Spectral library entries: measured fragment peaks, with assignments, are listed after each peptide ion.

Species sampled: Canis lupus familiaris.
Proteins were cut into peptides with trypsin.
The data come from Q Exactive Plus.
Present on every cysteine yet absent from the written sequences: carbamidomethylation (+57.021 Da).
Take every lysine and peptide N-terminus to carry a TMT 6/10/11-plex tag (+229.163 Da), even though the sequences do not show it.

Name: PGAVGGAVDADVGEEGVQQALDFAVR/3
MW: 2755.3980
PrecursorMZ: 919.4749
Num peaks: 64
101.071 12 Imm-Q
116.071 10
120.081 11 Imm-F
136.076 13
138.055 12
158.092 12 y1-NH3+
159.077 21 DA-CO internal
175.119 86 y1+
187.071 54 DA internal
187.107 13 VD-CO internal
215.103 19 VD internal
230.170 71 tag ion
240.098 12
257.124 14 QQ internal
257.160 11 y2-NH3+
274.187 21 y2+
286.145 14
302.098 27 DAD internal
303.224 12
311.135 12
316.114 16 GEE internal
331.218 27
334.700 14
345.224 30 y3+
370.218 28
401.166 13 VDAD internal
402.254 17
419.753 19
455.281 33 b3+
459.277 16
477.264 10
492.293 74 y4+
554.349 47 b4+
607.320 38 y5+
611.373 15 b5+
668.393 42 b6+
711.436 14 a7+
720.404 27 y6+
739.430 95 b7+
759.398 32
791.439 41 y7+
838.499 45 b8+
872.482 19
873.487 28
902.479 11 y8-NH3+
909.994 18
910.488 26
953.524 42 b9+
963.506 12
964.509 32
1024.559 17 b10+
1030.530 15 y9-NH3+
1047.557 45 y9+
1139.589 100 b11+
1192.644 11
1203.648 45 y11+
1238.659 29 b12+
1332.692 19 y12+
1435.750 13
1506.779 13
1518.756 24 y14+
1678.860 15
1679.867 20
1681.862 19
How sure: 99%

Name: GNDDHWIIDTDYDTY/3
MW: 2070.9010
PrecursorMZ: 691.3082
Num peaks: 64
101.071 6
102.055 6
103.055 4
110.071 78 Imm-H
119.049 9
120.081 31
123.044 6
136.076 100 Imm-Y
144.065 5
147.044 5
159.091 70 Imm-W
165.055 23
171.076 6
175.119 13
182.081 36 y1+
189.086 9 DT-CO internal
201.123 5 ID-CO internal
212.102 6
217.082 10 DT internal
229.118 6 ID internal
230.170 44 tag ion
248.180 8
251.102 5 DY-CO internal
272.174 5
279.097 5 DY internal
283.128 14 y2+
329.736 5
343.254 6
370.679 14
376.275 39
380.143 6 y3-H2O+
384.677 59 b5++
413.186 6
428.300 8
428.793 6
442.290 15
447.310 5
456.337 4
463.721 10
473.327 5
477.717 54 b6++
489.360 6
491.825 5
513.335 4
516.260 7 b3+
520.263 8
534.257 26 b7++
535.342 6
557.387 7
571.857 5
585.864 4
590.801 7 b8++
602.363 5
631.287 43 b4+
648.312 11 b9++
655.427 8
685.410 7
740.355 5 a5+
756.346 10 b11++
768.344 37 b5+
900.515 10
954.423 6 b6+
1067.501 5 b7+
1088.591 5
How sure: 99%

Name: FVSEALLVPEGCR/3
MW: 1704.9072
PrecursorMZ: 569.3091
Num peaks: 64
101.071 24
102.055 14 Imm-E
104.053 10
110.072 41
112.087 7 Imm-R-NH3
115.086 6
120.072 6
120.081 83 Imm-F
133.042 13 Imm-C(cam)
136.075 32
144.128 7
158.092 14 y1-NH3+
159.091 22
169.133 7 VP-CO internal
173.128 14
175.119 37 y1+
176.159 8
186.088 7
197.128 8 VP internal
199.107 20 PE-CO internal
201.123 7
227.102 11 PE internal
230.170 71 tag ion
231.114 7
248.179 17
263.105 10
263.191 46
276.104 6
298.174 7
306.686 15
309.636 22 y5++
343.255 7
358.228 9
362.203 23
376.275 30
377.237 13 b1+
392.171 27 y3+
447.311 11
456.337 7
458.281 15
459.276 7
473.255 10
476.306 9 b2+
483.262 7
521.213 14 y4+
545.324 7 b3-H2O+
563.326 6
595.338 15
601.237 10 y5-NH3+
618.266 100 y5+
620.260 8
658.333 15
664.382 7 a4+
674.368 6 b4-H2O+
692.381 47 b4+
717.332 20 y6+
735.422 8 a5+
763.419 92 b5+
776.381 7
805.407 6
830.416 11 y7+
876.501 55 b6+
888.441 11
989.580 14 b7+
How sure: 99%